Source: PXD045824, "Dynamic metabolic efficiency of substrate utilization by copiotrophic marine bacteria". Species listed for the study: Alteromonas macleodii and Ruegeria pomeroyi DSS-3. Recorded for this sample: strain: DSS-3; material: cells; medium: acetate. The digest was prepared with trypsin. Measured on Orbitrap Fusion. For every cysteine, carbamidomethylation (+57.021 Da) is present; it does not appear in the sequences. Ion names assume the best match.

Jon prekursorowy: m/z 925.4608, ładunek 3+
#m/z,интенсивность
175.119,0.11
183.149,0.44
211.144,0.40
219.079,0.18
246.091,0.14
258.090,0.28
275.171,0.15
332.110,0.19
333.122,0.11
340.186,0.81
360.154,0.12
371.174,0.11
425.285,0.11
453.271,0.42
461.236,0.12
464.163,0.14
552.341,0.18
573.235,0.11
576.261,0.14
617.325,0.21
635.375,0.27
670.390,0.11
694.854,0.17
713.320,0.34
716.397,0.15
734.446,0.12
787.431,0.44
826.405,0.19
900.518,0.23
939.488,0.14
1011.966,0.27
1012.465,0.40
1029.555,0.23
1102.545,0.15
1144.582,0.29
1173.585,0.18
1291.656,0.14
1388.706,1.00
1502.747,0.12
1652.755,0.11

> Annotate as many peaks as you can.
183.149 (a2), 211.144 (b2), 258.090 (PC internal), 275.171 (y3), 340.186 (b3), 371.174 (PCL internal), 453.271 (b4), 461.236 (y5), 552.341 (b5), 573.235 (PCLSD internal), 576.261 (y6), 635.375 (b6-H2O), 713.320 (y7), 734.446 (b7-H2O), 826.405 (y8), 939.488 (y9), 1011.966 (y18++), 1012.465 (y18++ M+1), 1102.545 (y10), 1173.585 (y11), 1652.755 (y15)

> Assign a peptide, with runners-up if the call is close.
{"PLEIVTVPCLSDNYAYLIHDADAGK": "firm"}
Probable co-eluting peptide: MSMNPFDEIAVEEAIR [z=2] - 175.119 (y1), 219.079 (b2), 464.163 (b4), 617.325 (y5), 716.397 (y6), 787.431 (y7), 900.518 (y8), 1029.555 (y9), 1144.582 (y10), 1291.656 (y11), 1388.706 (y12), 1502.747 (y13)